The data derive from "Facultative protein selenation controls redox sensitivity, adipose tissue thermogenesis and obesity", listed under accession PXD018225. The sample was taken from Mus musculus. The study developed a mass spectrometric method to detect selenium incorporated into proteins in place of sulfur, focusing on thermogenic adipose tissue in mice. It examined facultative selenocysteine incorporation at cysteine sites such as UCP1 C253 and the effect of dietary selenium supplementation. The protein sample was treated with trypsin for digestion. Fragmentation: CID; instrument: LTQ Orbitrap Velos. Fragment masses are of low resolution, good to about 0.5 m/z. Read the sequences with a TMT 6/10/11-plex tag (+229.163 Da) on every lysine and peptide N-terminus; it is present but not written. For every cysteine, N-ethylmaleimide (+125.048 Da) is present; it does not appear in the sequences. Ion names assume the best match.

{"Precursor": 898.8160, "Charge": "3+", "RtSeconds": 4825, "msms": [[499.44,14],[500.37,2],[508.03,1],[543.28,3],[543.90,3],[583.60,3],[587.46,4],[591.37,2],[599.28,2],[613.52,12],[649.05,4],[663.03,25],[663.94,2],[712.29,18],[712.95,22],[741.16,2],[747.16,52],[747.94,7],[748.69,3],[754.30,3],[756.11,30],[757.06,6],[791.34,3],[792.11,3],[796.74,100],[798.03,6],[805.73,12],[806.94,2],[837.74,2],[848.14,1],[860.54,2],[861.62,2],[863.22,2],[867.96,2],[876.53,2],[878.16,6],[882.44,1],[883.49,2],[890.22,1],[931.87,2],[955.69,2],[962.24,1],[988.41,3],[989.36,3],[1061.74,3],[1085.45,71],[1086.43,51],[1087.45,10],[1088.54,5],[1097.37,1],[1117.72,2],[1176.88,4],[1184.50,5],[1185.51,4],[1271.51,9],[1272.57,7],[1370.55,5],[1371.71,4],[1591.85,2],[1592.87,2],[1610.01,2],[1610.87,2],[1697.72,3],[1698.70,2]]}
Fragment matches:
| m/z | ion |
|---|---|
| 754.30 | y6 |
| 988.41 | y8 +SF |
| 1085.45 | y9 +P |
| 543.28 | y9(2+) |
| 1184.50 | y10 +V |
| 1271.51 | y11 +S |
| 1370.55 | y12 +V |
| 1697.72 | y14 +CV |
| 587.46 | b1 +K |
| 499.44 | b5(2+) |
| 613.52 | b6(2+) +C |
| 663.03 | b7(2+) +V |
| 712.29 | b8(2+) +V |
| 756.11 | b9(2+) +S |
| 805.73 | b10(2+) +V |
| 747.16 | b9-H2O(2+) |
| 1086.43 | y9+i |
| 1185.51 | y10+i |
| 1272.57 | y11+i |
| 1371.71 | y12+i |
| 1698.70 | y14+i |
Candidate: KPVVDCVVSVPSFYTDAER (firm, 99%)
PTMs: only the fixed ones | Precursor mass error: +4.5 ppm | Matched intensity: 59% | Bonds covered: 9 of 18 | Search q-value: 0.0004 | Source protein: Heat shock 70 kDa protein 4 (Hspa4, Q61316) | Precursor neutral mass: 2693.426 Da | Residues whose order the peaks leave open: P2-D5, S12-F13, Y14-R19